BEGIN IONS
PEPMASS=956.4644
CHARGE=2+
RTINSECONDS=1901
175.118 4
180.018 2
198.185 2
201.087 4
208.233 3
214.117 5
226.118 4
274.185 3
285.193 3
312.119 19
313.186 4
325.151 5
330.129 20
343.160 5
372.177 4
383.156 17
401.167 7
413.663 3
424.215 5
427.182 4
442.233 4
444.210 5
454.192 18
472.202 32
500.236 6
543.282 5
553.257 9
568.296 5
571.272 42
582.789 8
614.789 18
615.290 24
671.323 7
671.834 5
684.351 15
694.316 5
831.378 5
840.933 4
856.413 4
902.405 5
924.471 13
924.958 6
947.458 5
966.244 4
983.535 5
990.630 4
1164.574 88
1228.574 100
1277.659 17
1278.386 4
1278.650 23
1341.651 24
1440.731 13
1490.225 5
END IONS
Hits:
  EEAAAVLPQTAHSTSPM[Oxidation]R, 0.98
Modifications: oxidation on M17
Formula: C79H130N24O29S
Precursor mass error: -0.7 ppm
Cleavages seen: 9 of 17
Observed mass: 1910.914 Da
Order not fixed by the main ion series: E1-A3, P8-T10, S13-M17
Fragment annotation: 175.118: y1, 201.087: int. EA, 214.117: int. AAA, 226.118: int. PQ, 312.119: b3-H2O, 313.186: int. AAAV, 330.129: b3, 343.160: int. EAAA, 383.156: b4-H2O, 401.167: b4, 444.210: a5, 454.192: b5-H2O, 472.202: b5, 553.257: b6-H2O, 571.272: b6, 582.789: y11-CH4SO^2, 614.789: y11^2, 615.290: y11^2+i, 671.323: y12^2, 684.351: b7, 694.316: y6, 831.378: y7, 902.405: y8, 947.458: parent-H2O^2, 1164.574: y11-CH4SO, 1228.574: y11, 1277.659: y12-CH4SO, 1341.651: y12, 1440.731: y13

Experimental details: In terms of species, the sample is from Homo sapiens. The peptides result from digestion with trypsin. Fragmentation used: HCD.